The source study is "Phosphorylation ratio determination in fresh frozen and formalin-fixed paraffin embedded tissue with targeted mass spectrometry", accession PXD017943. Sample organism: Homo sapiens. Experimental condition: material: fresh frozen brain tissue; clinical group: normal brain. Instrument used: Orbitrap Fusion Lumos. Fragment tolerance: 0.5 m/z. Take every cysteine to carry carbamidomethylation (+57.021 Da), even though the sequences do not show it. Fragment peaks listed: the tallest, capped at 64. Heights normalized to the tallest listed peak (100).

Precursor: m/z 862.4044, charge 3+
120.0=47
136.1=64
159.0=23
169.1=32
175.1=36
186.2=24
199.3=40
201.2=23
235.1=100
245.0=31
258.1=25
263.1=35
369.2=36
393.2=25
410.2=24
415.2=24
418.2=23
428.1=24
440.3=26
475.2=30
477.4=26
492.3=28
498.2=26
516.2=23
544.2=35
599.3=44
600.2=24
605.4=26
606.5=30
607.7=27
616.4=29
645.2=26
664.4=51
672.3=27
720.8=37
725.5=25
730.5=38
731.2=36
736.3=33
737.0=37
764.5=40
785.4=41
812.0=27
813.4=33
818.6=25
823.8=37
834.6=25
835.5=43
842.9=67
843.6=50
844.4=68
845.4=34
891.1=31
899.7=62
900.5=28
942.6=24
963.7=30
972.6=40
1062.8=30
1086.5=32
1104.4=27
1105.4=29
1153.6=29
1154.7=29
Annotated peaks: 120.0 (imm(F)) | 175.1 (y1+) | 235.1 (a2+) | 263.1 (b2+) | 393.2 (y3+) | 418.2 (y7++) | 475.2 (y4-NH3+ or y12-H2O+++) | 492.3 (y4+) | 605.4 (y5+) | 664.4 (y11++) | 720.8 (y12++) | 785.4 (y13++) | 835.5 (y7+) | 842.9 (y14++) | 899.7 (y15++) | 963.7 (y16++) | 972.6 (y8+) | 1062.8 (y18-H3PO4++) | 1086.5 (y9+)
Putative peptide: DFTS(ph)EQIDEILQNHTEIVFAR
Posterior probability: 0.50
Other candidates: DFT(ph)SEQIDEILQNHTEIVFAR 0.45
Protein match: Sodium/potassium-transporting ATPase subunit alpha-3 (ATP1A3, P13637)
Precursor neutral mass: 2584.191 Da